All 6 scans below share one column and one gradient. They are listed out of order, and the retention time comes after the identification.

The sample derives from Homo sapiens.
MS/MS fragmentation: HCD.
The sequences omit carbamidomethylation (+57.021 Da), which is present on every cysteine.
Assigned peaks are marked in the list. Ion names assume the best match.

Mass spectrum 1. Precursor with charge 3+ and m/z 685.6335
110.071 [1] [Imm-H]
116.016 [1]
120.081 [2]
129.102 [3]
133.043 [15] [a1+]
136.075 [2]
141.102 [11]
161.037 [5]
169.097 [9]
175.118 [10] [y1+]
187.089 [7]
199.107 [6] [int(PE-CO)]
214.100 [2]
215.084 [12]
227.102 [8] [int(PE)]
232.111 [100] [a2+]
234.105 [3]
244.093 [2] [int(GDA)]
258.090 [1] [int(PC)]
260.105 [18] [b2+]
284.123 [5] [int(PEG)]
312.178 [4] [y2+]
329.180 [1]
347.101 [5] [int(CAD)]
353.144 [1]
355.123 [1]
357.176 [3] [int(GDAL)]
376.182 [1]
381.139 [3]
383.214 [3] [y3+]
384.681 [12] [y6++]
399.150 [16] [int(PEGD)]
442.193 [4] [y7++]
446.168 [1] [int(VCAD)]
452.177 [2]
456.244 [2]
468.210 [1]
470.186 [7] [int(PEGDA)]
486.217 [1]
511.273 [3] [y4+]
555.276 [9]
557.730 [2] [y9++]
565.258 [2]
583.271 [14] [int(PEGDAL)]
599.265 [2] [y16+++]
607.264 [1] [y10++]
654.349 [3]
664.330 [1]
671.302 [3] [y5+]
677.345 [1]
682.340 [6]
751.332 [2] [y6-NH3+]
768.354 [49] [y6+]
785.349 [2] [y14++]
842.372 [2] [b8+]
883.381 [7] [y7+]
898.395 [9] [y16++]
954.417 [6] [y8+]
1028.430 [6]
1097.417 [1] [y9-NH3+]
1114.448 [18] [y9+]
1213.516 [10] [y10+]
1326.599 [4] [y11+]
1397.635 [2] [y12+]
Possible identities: {"CVPEGDALVCADPCQAHR": "99%"}
Eluted at 24.8 min

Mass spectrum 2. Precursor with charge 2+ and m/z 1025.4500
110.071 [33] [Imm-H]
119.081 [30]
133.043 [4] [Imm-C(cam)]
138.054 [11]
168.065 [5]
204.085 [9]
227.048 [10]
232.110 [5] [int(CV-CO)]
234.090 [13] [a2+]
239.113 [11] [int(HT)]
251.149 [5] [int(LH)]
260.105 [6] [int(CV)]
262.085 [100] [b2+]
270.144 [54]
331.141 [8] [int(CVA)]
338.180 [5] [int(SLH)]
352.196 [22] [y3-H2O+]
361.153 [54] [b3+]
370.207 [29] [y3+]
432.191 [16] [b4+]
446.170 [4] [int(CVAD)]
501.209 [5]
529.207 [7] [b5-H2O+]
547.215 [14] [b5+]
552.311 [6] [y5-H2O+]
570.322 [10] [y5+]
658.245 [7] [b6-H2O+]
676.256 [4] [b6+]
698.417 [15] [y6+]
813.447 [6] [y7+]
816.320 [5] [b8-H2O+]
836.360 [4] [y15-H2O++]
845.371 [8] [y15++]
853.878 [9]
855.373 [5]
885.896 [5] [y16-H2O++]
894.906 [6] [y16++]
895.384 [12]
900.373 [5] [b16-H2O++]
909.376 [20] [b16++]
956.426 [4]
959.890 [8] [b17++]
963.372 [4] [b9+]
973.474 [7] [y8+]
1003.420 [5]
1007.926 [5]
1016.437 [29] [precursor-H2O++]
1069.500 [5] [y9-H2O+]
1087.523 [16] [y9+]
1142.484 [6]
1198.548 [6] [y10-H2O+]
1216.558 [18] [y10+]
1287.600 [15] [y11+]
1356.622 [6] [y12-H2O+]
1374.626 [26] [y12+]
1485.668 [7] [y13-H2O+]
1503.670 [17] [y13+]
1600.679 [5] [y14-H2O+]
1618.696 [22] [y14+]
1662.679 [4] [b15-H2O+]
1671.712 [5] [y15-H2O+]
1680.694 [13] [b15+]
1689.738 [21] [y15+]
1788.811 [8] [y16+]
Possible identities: {"TCVADESAENCDKSLHTL": "99%"}
Eluted at 23.6 min

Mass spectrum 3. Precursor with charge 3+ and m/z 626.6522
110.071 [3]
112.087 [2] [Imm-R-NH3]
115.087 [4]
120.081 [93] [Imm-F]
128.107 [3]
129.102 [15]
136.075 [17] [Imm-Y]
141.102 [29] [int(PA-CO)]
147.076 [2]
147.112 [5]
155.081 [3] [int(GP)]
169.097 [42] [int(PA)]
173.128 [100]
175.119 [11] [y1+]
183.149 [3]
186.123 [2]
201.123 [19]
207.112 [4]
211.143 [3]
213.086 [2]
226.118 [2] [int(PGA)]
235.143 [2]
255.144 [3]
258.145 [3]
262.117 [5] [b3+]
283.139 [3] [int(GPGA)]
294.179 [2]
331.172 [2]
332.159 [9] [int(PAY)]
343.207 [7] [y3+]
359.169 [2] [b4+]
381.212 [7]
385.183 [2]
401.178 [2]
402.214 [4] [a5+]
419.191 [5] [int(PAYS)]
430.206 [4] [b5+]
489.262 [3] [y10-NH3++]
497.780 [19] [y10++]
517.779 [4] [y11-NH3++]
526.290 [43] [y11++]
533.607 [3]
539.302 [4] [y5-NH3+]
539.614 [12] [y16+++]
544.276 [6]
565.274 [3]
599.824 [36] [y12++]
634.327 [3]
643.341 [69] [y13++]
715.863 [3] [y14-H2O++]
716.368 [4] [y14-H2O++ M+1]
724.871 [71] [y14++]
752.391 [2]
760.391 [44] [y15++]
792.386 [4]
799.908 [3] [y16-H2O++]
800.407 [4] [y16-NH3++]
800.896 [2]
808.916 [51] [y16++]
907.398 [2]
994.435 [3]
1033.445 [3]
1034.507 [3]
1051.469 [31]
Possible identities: {"GGFPAYSFGPGANVGRPAR": "99%"}
Eluted at 31.1 min

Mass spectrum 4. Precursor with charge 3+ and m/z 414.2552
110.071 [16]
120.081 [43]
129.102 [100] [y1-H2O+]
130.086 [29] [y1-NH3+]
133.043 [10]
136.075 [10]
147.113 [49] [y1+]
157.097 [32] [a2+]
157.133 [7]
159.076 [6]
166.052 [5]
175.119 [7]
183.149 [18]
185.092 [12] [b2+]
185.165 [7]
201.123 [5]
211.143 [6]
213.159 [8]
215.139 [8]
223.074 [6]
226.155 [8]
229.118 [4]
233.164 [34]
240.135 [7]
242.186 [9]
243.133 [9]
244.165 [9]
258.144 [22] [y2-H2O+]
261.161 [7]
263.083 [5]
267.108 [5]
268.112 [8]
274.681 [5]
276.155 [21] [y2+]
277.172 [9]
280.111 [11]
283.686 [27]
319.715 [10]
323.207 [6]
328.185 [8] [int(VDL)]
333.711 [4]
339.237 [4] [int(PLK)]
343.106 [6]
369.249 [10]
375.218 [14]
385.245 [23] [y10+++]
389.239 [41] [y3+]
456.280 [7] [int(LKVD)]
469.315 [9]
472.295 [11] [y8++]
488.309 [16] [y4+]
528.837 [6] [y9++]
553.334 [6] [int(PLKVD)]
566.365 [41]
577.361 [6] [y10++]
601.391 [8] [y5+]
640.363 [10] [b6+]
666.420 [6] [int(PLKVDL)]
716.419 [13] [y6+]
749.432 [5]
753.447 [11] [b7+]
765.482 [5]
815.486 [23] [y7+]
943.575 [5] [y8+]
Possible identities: {"SPLKVDLVLEK": "99%"}
Eluted at 31.6 min

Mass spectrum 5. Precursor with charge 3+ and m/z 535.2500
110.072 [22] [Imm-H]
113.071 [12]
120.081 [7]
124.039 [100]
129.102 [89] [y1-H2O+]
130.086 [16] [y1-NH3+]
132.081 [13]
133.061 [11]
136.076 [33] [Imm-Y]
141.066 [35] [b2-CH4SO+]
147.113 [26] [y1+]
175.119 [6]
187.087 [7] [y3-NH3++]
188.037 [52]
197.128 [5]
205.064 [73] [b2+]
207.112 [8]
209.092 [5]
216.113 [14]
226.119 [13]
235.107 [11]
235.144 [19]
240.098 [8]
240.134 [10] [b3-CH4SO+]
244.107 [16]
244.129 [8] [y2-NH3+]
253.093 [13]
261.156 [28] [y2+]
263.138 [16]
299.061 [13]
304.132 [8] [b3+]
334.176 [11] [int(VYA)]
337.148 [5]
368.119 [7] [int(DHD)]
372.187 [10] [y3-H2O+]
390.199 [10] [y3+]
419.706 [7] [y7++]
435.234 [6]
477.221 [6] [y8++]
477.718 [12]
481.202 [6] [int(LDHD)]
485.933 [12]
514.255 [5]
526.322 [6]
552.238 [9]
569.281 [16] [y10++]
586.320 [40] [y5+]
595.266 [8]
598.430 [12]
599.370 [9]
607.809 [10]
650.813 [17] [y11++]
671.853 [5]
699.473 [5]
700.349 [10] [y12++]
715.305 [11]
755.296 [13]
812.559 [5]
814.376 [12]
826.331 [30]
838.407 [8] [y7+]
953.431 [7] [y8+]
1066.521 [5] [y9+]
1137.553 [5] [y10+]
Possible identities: {"GM[+15.9949]VYALDHDPVENK": "99%"}
Eluted at 23.3 min

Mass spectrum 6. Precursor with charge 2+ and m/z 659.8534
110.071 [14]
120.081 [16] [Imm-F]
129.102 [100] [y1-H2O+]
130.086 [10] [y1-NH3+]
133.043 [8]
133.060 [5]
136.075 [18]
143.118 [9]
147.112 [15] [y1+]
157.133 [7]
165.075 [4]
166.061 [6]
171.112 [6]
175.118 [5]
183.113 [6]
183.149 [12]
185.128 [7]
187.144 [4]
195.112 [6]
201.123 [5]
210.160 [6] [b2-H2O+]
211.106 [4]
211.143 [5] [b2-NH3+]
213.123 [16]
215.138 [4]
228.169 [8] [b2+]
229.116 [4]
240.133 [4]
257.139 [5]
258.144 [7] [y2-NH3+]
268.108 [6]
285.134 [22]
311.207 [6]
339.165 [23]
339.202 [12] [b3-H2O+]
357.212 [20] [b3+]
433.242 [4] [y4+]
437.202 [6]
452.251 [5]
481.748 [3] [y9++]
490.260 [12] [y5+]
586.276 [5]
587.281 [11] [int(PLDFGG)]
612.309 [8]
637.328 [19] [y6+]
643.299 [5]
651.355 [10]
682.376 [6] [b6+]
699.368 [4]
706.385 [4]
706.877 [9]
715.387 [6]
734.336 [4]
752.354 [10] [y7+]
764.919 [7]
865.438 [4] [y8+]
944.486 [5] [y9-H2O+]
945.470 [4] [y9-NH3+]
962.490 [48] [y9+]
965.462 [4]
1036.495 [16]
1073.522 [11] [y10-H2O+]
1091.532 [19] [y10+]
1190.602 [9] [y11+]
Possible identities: {"KVEPLDFGGTQK": "99%"}
Eluted at 25.4 min